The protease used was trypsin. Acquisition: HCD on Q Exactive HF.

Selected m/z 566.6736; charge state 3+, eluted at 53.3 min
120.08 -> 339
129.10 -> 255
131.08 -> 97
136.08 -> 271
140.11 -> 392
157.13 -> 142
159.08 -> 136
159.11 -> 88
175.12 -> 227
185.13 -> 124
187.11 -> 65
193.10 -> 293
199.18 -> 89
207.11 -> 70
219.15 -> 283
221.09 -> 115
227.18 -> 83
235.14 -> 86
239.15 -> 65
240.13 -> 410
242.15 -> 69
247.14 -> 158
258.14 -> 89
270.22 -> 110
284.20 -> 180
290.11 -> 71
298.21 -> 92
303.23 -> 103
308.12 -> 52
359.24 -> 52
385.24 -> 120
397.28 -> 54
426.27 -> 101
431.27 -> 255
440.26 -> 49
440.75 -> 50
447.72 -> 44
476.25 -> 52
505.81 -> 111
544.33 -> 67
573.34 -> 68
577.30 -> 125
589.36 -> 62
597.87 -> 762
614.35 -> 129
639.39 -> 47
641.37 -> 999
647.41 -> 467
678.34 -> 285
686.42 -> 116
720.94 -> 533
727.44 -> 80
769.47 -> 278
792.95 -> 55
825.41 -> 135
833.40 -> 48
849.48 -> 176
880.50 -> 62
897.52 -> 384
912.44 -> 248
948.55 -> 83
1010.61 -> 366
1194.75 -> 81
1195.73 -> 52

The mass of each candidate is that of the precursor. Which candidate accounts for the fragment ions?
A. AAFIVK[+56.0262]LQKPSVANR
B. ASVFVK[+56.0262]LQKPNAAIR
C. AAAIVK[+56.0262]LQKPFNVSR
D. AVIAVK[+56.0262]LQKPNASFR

B (ASVFVK[+56.0262]LQKPNAAIR).

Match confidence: 90%
Identified fragments: y6 641.37 | y10 2+ 597.87 | y12 2+ 720.94 | y11 2+ 647.41 | b3-H2O 240.13 | y8 897.52 | y9 1010.61 | immonium F 120.08 | internal-VF-CO 219.15 | y7 769.47 | internal-FVK[+56.0262] 431.27 | y1 175.12 | internal-VK[+56.0262] 284.20 | internal-VF 247.14 | internal-AI-CO 157.13 | b2 159.08 | internal-AI 185.13 | y7 2+ 385.24 | y9 2+ 505.81 | internal-K[+56.0262]L-CO 270.22 | internal-K[+56.0262]LQ 426.27 | a2 131.08 | internal-K[+56.0262]L 298.21 | b3 258.14 | internal-SV-CO 159.11 | y10 1194.75 | internal-LQ 242.15 | internal-SV 187.11 | y8-NH3 880.50 | y10-NH3 2+ 589.36 | internal-VK[+56.0262]L 397.28 | y3 359.24 | y8-NH3 2+ 440.75